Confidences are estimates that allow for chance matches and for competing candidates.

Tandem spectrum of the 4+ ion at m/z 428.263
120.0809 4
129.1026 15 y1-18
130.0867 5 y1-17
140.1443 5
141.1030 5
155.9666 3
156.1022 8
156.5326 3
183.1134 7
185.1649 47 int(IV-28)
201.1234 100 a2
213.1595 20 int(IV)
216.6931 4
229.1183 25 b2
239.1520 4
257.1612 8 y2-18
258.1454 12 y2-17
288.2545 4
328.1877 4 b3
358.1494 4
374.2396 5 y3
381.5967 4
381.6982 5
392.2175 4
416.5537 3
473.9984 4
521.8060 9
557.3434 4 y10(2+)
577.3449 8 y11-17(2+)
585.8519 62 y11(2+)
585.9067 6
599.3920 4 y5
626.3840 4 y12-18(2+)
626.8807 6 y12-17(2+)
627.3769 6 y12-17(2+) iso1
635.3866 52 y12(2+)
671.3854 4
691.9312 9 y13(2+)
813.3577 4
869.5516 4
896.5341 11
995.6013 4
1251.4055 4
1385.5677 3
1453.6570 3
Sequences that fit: {"DIVLVGGSTRIPKVQK": "45%", "DLVLVGGSTRIPKVQK": "45%"}
Observed mass: 1709.023 Da

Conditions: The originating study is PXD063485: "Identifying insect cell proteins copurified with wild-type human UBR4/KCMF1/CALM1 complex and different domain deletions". The sample derives from Trichoplusia ni. Recorded for this sample: strain: High Five cells; material: purified recombinant human UBR4/KCMF1/CALM1 complex with copurified insect proteins; extract: HisTrap affinity and size-exclusion purification. Enzyme: Asp-N. MS instrument: Orbitrap Exploris 480 | fragmentation: HCD.